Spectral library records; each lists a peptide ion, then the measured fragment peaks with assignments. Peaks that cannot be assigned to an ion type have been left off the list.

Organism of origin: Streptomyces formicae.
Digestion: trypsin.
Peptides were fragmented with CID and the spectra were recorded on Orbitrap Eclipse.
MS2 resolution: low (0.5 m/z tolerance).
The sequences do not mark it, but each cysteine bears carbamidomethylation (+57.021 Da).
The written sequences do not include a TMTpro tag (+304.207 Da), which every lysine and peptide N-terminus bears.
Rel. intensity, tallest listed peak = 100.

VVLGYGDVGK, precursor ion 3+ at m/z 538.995
304.24 3 y3 2+
418.79 28 b5 2+
447.30 5 b6 2+
451.36 17 y1
452.35 3 y1 isotope
503.37 7 b2
504.82 14 b7 2+
508.39 100 y2
509.35 12 y2 isotope
554.36 51 b8 2+
582.83 17 b9 2+
607.48 5 y3
616.48 7 b3
673.49 9 b4
674.47 2 b4 isotope
722.52 2 y4
836.52 5 b5
893.55 2 b6
1008.56 22 b7
1009.61 7 b7 isotope
Probability correct: 0.99